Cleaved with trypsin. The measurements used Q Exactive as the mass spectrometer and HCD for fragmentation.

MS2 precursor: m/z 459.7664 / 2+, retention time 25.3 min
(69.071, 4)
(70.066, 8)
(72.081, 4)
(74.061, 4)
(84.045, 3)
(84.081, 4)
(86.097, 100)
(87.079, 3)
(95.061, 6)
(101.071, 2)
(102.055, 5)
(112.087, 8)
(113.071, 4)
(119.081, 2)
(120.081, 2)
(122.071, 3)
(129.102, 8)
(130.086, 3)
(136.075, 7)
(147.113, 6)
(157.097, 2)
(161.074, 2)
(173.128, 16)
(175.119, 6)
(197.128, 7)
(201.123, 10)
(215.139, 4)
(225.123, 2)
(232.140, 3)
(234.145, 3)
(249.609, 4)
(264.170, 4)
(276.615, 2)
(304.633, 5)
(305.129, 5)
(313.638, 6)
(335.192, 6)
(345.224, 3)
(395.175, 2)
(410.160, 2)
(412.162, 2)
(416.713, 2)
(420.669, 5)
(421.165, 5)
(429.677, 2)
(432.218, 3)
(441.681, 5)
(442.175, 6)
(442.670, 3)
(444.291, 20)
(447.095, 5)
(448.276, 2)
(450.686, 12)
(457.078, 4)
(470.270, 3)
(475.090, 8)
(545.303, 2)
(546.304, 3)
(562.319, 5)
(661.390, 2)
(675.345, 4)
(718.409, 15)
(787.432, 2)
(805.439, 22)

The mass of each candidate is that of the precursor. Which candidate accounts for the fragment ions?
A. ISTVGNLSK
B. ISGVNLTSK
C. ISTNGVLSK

The answer is ISGVNLTSK, option B. Matching b and y ions: 5 for A, 9 for B and 5 for C.

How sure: 0.99
Fragment matches:
- 147.113: y1 +K
- 234.145: y2 +S
- 335.192: y3 +T
- 448.276: y4 +L
- 562.319: y5 +N
- 661.390: y6 +V
- 718.409: y7 +G
- 805.439: y8 +S
- 201.123: b2 +IS
- 129.102: y1-H2O
- 130.086: y1-NH3
- 787.432: y8-H2O
- 173.128: a2
- 157.097: internal GV
- 197.128: internal LT-H2O
- 215.139: internal LT
- 72.081: imm. V
- 74.061: imm. T
- 84.081: imm. K-NH3
- 86.097: imm. L/I